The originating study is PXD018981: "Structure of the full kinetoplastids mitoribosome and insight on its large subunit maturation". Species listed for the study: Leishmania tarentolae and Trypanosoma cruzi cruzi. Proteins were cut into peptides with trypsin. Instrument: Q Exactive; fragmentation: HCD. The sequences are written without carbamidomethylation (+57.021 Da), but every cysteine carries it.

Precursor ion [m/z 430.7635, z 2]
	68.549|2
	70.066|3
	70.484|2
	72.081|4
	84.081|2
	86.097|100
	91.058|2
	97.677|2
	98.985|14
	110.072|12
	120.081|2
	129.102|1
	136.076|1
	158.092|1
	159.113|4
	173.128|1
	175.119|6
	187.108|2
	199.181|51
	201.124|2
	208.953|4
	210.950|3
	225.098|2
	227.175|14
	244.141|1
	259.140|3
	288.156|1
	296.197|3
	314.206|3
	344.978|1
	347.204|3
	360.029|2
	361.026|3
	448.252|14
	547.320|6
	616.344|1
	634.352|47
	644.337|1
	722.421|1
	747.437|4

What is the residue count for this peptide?
Length: 8 residues.

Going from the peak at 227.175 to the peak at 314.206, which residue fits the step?
The spacing comes out at 87.031. That corresponds to serine (S), residue mass 87.032.

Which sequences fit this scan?
LLSVTATR (very high)

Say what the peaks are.
72.081 -> imm(V), 86.097 -> imm(L/I), 158.092 -> y(1)-NH3+, 159.113 -> internal SV-CO, 173.128 -> internal LS-CO, 175.119 -> y(1)+, 187.108 -> internal SV, 199.181 -> a(2)+, 201.124 -> internal LS, 227.175 -> b(2)+, 259.140 -> y(2)-NH3+, 288.156 -> internal SVT, 296.197 -> b(3)-H2O+, 314.206 -> b(3)+, 347.204 -> y(3)+, 448.252 -> y(4)+, 547.320 -> y(5)+, 616.344 -> y(6)-H2O+, 634.352 -> y(6)+, 747.437 -> y(7)+